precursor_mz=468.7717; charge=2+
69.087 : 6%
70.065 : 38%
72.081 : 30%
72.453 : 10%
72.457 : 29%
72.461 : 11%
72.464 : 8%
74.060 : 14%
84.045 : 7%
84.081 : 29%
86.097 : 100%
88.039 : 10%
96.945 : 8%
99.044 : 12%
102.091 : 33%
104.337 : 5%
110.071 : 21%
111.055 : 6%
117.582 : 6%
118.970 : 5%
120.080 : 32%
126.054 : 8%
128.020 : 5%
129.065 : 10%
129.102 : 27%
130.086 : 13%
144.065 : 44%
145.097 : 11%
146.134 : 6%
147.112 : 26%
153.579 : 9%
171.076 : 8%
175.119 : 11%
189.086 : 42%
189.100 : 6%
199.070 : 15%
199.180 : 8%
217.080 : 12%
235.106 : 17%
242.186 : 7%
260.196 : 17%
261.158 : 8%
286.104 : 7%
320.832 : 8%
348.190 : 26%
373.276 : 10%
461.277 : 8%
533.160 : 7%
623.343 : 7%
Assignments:
147.112  y1
260.196  y2
373.276  y3
217.080  b2
129.102  y1-18
130.086  y1-17
242.186  y2-18
199.070  b2-18
286.104  b3-18
88.039  a1
189.086  a2
348.190  int SFL
461.277  int SFLI
74.060  T immonium
84.081  K-17 immonium
86.097  L/I immonium
120.080  F immonium
Hits: {"DTSFLILK": "90%"}
Modifications: none | Monoisotopic mass: 935.5328 Da | Intensity explained: 49% | Bond coverage: 4 of 7 | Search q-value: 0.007 | Protein: Uncharacterized protein (NITMOv2_1363, A0A0K2G9Z0) | Order not shown by the fragments: D1-T2, S3-L5

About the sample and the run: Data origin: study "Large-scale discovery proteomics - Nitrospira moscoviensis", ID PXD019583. The sample was sourced from Nitrospira moscoviensis. The sample: run type: fraction series; strain: M-1; genome: NZ_CP011801.1; material: cells; medium: NOB mineral salts medium with nitrite; setting: membrane bioreactor, steady state; extract: soluble protein fraction, high pH reversed-phase fractionated; fraction: high pH fraction 5. Digestion of the proteins employed trypsin. Measured on Q Exactive.